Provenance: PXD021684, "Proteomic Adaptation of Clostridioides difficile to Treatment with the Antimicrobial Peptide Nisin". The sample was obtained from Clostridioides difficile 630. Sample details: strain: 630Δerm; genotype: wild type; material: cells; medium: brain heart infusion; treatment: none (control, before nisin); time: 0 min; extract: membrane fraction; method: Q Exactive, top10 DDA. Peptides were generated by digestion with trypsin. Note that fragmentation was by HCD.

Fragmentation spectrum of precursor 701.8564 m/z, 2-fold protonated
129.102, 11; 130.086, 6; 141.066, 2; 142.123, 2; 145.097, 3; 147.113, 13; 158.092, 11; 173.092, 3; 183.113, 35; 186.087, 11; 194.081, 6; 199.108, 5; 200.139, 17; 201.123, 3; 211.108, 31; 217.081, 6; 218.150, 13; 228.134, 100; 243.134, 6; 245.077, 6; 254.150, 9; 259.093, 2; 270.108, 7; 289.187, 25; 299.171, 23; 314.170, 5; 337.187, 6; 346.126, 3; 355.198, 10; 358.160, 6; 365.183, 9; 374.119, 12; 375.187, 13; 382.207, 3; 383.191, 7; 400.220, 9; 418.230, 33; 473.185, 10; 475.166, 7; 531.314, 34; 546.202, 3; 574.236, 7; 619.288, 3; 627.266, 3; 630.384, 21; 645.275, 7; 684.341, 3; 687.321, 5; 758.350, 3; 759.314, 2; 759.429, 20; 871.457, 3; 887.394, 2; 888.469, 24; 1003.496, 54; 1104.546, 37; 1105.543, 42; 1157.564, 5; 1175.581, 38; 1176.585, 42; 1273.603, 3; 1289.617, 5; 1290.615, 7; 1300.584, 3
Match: LNATDEEVIEAAK (99%)
Modified residues: none
Formula: C59H99N15O24
Mass error: -0.4 ppm
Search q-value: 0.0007
Protein match: ABC-type transport system, multidrug-family ATP-binding/permease (CD630_22100, Q185Z8)
Residues: 467-479
Organism: Clostridioides difficile
Stretches of unproven order: none
Annotated peaks: 129.102 is y1-H2O | 130.086 is y1-NH3 | 145.097 is internal AT-CO | 147.113 is y1 | 158.092 is internal NA-CO | 173.092 is internal AT | 186.087 is internal NA | 200.139 is a2 | 201.123 is y2-NH3 | 211.108 is b2-NH3 | 217.081 is internal TD | 218.150 is y2 | 228.134 is b2 | 243.134 is internal IE | 245.077 is internal DE | 259.093 is internal EE | 289.187 is y3 | 299.171 is b3 | 314.170 is internal IEA | 346.126 is internal TDE | 358.160 is internal EEV | 374.119 is internal DEE | 382.207 is b4-H2O | 383.191 is b4-NH3 | 400.220 is b4 | 418.230 is y4 | 473.185 is internal DEEV | 475.166 is internal TDEE | 531.314 is y5 | 627.266 is b6-NH3 | 630.384 is y6 | 759.429 is y7 | 888.469 is y8 | 1003.496 is y9 | 1104.546 is y10 | 1105.543 is y10 iso1 | 1157.564 is y11-H2O | 1175.581 is y11 | 1176.585 is y11 iso1 | 1289.617 is y12 | 1290.615 is y12 iso1